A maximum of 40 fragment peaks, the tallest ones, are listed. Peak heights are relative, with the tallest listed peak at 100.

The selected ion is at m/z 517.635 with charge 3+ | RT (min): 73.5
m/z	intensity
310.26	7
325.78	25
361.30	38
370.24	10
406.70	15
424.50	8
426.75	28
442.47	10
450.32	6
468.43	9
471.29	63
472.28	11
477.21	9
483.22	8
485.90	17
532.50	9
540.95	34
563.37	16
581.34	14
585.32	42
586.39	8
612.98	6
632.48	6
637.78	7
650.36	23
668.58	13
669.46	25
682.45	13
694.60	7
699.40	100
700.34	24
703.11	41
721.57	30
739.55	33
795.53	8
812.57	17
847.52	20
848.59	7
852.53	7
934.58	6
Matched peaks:
310.26: b3
325.78: b7-H2O++
361.30: b8-H2O++
370.24: b8++
406.70: y7++
426.75: b9++
442.47: y8++
450.32: b5-H2O
468.43: b5
471.29: y4
472.28: y4 isotope
485.90: y9++
540.95: b11++
563.37: b6-H2O
581.34: b6
585.32: y5
586.39: y5 isotope
650.36: b7-H2O
668.58: b7
682.45: y6-NH3
699.40: y6
700.34: y6 isotope
703.11: b14++
721.57: b8-H2O
739.55: b8
795.53: y7-NH3
812.57: y7
852.53: b9
Candidate: PVIASISALNNPNLK
Probability correct: 50%
Other candidates: PVLASISALNNPNLK (50%)
Neutral mass: 1549.883 Da

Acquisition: The study covers Mesomycoplasma hyopneumoniae 232 and Mycoplasma feriruminatoris. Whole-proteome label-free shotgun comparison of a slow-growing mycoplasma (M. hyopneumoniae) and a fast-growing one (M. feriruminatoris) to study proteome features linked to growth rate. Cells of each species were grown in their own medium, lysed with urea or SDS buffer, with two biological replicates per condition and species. Washed cell pellets lysed in urea or SDS (FASP) buffer, reduced, alkylated, digested with Lys-C then trypsin, C18 desalted; nanoLC C18 120 min gradient on LTQ-Orbitrap Velos Pro, positive DDA top-20 CID. Recorded for this sample: strain: 232; material: cells; medium: Hayflick medium without glucose with 0.5% sodium pyruvate; time: 48 h growth. Peptides were produced with trypsin as the protease. Instrument: LTQ Orbitrap Velos, CID. Fragments were measured at unit resolution, so match them within 0.5 m/z.